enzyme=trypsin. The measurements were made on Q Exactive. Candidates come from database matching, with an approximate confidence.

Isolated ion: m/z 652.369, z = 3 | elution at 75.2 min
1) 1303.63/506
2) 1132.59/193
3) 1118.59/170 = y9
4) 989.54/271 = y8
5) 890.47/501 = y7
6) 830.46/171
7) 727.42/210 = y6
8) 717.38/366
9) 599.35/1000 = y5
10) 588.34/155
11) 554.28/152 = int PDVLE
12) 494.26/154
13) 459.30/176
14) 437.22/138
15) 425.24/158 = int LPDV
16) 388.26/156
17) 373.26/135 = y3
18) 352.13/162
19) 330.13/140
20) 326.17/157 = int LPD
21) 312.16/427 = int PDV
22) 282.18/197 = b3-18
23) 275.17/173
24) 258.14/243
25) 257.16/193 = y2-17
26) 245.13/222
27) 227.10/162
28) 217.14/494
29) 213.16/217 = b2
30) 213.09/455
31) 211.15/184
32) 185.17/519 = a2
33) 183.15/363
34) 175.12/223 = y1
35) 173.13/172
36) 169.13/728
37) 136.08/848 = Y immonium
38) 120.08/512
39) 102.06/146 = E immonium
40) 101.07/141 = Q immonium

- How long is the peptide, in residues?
  Residue count: 17.

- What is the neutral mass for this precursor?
  Taking the proton mass 1.00728 off the m/z and then multiplying by 3 gives 1954.085 Da.

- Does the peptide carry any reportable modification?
  No modification to report.

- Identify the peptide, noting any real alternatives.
  VISLPDVLEVYQPEVVR 0.99

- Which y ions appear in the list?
  y1, y3, y5, y6, y7, y8 and y9.

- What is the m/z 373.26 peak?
  m/z 373.26, ion y3, the last 3 residues (VVR), charge 1+.

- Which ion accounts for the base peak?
  The m/z 599.35 peak is y5, meaning the last 5 residues (PEVVR), charge 1+.